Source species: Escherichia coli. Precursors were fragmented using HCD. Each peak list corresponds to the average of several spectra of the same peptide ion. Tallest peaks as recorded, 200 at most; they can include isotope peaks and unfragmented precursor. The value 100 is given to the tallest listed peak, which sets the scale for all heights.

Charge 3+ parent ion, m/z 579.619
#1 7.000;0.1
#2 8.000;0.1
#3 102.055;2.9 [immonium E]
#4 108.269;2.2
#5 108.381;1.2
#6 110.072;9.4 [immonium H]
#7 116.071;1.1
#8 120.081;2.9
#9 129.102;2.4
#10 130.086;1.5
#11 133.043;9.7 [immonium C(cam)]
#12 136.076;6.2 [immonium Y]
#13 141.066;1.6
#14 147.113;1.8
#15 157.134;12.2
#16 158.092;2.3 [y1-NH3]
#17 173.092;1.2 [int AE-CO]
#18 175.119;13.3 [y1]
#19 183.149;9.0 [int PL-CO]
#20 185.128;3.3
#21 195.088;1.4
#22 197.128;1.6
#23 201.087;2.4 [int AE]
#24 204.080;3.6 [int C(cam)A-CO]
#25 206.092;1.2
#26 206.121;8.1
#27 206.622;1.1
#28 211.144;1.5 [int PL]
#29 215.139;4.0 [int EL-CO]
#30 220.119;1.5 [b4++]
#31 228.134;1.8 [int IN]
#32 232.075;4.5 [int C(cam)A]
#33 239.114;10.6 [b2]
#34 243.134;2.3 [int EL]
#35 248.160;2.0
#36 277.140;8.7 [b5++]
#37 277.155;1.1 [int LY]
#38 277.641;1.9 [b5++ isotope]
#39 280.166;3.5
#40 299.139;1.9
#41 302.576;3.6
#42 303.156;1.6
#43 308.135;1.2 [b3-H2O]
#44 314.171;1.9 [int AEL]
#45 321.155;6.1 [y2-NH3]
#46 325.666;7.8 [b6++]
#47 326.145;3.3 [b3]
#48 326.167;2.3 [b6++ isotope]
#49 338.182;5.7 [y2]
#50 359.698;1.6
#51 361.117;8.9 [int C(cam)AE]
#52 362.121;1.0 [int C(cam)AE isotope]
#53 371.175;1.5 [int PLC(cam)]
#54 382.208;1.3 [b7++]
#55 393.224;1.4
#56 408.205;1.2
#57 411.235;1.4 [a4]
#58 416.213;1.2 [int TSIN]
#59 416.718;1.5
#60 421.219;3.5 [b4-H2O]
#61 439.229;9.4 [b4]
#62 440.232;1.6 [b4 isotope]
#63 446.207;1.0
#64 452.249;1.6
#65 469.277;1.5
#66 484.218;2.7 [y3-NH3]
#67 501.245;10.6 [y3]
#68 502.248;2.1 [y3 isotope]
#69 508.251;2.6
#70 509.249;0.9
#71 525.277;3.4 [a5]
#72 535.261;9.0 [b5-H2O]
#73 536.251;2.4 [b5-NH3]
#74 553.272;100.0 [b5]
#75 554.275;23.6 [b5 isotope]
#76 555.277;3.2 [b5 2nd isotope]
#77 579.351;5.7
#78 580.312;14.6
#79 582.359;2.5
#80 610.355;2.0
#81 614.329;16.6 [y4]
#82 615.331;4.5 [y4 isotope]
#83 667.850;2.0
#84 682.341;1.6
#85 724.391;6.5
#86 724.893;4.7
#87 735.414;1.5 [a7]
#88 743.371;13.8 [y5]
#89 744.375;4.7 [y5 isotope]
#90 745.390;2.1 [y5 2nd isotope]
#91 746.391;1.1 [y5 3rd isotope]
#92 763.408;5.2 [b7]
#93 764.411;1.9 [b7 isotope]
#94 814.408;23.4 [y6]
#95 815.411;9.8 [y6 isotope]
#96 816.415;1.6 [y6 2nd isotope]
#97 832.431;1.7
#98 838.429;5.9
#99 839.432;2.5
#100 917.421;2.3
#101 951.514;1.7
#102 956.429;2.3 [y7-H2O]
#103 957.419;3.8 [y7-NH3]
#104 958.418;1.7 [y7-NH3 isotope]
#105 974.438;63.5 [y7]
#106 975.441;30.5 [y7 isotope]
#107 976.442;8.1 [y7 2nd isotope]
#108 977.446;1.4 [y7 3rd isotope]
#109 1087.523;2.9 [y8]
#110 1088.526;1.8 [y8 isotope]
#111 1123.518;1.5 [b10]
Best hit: HTSINPLC(cam)AELYYR
P(correct): 0.99
Mods: carbamidomethylation on C8
Chemical formula: C77H117N21O23S
Share of listed intensity explained: 81%
Cleavages seen: 12 of 13
Order not shown by the fragments: H1-T2